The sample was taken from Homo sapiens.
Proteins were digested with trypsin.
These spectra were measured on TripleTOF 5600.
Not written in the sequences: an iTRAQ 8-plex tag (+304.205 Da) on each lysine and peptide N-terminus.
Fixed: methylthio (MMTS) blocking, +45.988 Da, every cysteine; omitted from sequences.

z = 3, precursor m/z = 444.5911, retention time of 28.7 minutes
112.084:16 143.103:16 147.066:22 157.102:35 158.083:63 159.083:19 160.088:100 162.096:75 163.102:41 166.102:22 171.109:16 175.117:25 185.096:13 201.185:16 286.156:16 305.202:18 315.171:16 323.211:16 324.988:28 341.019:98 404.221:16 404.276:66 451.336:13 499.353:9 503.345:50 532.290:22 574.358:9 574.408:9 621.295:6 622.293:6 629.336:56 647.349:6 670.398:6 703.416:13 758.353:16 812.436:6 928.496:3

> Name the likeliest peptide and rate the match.
VVAEPQTQR
Confidence: near certain

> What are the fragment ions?
y_1 (175.117), y_2-NH3 (286.156), y_5++ (315.171), y_3 (404.221), b_1 (404.276), b_2 (503.345), y_4 (532.290), y_5 (629.336), b_4 (703.416), y_8 (928.496)

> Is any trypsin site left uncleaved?
Zero.

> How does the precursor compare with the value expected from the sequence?
Using the theoretical m/z of 444.5910, one obtains an error of +0.2 ppm.

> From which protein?
La-related protein 4B (LARP4B, Q92615), residues 9 to 17.

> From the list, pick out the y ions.
y1, y3, y4, y5 and y8.